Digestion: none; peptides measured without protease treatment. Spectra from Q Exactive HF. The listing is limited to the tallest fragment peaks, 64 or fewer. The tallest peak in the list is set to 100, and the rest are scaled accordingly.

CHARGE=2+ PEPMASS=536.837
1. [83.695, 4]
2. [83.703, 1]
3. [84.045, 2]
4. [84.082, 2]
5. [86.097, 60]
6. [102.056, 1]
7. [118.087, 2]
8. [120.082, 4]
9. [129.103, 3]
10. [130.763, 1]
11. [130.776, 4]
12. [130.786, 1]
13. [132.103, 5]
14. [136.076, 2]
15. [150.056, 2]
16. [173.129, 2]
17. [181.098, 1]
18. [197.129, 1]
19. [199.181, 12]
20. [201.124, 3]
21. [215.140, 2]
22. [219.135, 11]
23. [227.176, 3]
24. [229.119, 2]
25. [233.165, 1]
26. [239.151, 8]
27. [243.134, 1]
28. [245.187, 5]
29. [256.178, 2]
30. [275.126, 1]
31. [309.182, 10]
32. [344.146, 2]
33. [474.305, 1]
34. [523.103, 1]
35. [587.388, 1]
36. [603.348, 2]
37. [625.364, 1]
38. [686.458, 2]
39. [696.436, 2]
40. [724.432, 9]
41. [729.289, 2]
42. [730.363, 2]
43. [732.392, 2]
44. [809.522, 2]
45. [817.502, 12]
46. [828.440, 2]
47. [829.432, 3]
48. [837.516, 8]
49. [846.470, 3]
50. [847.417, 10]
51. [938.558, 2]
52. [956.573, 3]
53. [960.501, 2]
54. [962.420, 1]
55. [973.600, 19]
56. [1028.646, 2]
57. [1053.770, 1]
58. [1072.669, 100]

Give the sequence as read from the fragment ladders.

The precursor at m/z 536.837, charge 2+, has a neutral mass of 1071.659 Da.

Beginning at water plus a proton (19.018), read the y ions from the C-terminus:
y1 118.087: +99.069 = V
y2 219.135: +101.048 = T
y? 587.388: +368.253 = residues left unassigned
y? 686.458: +99.070 = V
y? 817.502: +131.044 = M
y? 973.600: +156.098 = R
Difference between MH+ and the last y ion: 99.07 = V

These singly charged ions give only part of the sequence: VRMV[368.253]TV.

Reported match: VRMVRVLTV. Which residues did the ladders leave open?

368.253 Da is RVL, whose residues add up to 368.254.
The whole peptide comes to 1071.659 Da, against 1071.659 measured.

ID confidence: secure
Peak assignments: 118.087 [y1]; 219.135 [y2]; 587.388 [y5]; 686.458 [y6]; 817.502 [y7]; 973.600 [y8]; 256.178 [b2]; 201.124 [y2-H2O]; 956.573 [y8-NH3]; 239.151 [b2-NH3]; 625.364 [b5-NH3]; 724.432 [b6-NH3]; 837.516 [b7-NH3]; 938.558 [b8-NH3]; 1072.669 [p]; 86.097 [imm. L/I]